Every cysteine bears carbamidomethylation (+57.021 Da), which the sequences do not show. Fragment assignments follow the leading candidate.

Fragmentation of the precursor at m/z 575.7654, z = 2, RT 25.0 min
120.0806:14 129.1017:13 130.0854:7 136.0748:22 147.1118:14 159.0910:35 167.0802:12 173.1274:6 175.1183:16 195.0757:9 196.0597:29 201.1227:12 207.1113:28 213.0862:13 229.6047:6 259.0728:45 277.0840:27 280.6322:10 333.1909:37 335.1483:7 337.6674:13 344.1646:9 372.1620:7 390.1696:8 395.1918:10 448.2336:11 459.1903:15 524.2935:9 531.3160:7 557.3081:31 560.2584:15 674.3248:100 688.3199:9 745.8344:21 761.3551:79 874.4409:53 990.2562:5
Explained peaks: 175.12 (y1), 335.15 (y2), 448.23 (y3), 674.32 (y5), 337.67 (y5(2+)), 761.36 (y6), 874.44 (y7), 277.08 (b2), 390.17 (b3), 213.09 (b2-CH4SO), 259.07 (b2-H2O), 372.16 (b3-H2O), 459.19 (b4-H2O), 173.13 (internal IS-CO), 201.12 (internal IS)
Sequences that fit:
- EM(ox)ISPELCR (confidence 0.99)
Modifications: oxidation on M2
Calculated monoisotopic mass: 1149.5158 Da
Cleavages seen: 6 of 8
Source protein: Exportin-4 (CELE_Y69A2AR.16, Q95XI7)
Residues: 618-626
Species: Caenorhabditis elegans
Order not shown by the fragments: E1-M2, P5-E6

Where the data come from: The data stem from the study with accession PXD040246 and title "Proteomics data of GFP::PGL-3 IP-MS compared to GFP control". The material is from Caenorhabditis elegans. Recorded for this sample: material: embryos; treatment: heat stress (26 °C); extract: GFP-Trap immunoprecipitation. The protease used was trypsin. Instrument: Orbitrap Exploris 480; fragmentation: HCD.